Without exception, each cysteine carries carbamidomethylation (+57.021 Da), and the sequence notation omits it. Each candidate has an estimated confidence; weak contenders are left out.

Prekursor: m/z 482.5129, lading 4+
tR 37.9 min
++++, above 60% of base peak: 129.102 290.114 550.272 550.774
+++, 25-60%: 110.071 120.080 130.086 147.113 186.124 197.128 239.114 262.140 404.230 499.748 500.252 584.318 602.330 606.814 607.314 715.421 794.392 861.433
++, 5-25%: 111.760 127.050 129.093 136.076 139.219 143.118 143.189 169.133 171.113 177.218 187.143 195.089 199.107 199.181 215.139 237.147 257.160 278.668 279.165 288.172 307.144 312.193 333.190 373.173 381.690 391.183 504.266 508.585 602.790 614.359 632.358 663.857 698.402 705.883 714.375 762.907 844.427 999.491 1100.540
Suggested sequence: AGKFPTLITHNDKLEDK
Assignment confidence: 0.99
Precursor mass error: +0.7 ppm | Bond coverage: 12 of 16 | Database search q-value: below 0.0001 | Observed mass: 1926.022 Da | Order taken from the database: A1-K3, P5-T6, N11-D12
Annotated peaks: 110.071 Imm-H; 120.080 b3-H2O²⁺; 129.102 y1-H2O; 130.086 y1-NH3; 147.113 y1; 257.160 b3; 262.140 y2; 312.193 int(PTL); 333.190 int(GKF); 373.173 y3-H2O; 391.183 y3; 404.230 b4; 499.748 y8²⁺; 504.266 y4; 550.272 y9²⁺; 584.318 b6-H2O; 602.330 b6; 606.814 y10²⁺; 632.358 y5; 715.421 b7; 861.433 y7

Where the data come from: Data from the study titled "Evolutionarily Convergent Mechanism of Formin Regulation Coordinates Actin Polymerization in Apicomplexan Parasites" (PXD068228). Organism(s): Toxoplasma gondii ME49. Sample details: strain: ME49; extract: in-gel tryptic digest. The protease used was trypsin. These spectra were measured on Orbitrap Eclipse.